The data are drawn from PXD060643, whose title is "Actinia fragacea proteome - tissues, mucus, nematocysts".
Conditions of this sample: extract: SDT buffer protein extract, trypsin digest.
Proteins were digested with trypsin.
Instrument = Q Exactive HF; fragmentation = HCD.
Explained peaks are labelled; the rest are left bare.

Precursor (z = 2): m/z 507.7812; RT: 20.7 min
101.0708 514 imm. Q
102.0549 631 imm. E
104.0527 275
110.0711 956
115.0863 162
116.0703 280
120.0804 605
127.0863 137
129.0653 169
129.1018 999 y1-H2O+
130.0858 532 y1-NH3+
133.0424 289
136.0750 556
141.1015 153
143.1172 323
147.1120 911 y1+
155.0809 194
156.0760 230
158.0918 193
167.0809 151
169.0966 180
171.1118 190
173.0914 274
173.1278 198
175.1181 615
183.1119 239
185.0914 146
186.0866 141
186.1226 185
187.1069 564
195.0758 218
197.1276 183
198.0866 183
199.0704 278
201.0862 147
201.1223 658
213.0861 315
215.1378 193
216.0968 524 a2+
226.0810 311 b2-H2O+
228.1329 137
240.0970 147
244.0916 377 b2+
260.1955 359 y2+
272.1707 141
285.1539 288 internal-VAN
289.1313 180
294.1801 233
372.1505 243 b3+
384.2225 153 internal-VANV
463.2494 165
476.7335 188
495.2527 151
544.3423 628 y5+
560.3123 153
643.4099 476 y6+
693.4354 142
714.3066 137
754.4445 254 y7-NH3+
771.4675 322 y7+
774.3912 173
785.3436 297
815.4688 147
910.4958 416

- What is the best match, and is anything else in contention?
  {"NEQVANVIK": "99%"}

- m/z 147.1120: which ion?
  The m/z 147.1120 peak is y1+, meaning the last residue (K), charge 1+.

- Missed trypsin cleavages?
  The peptide contains none.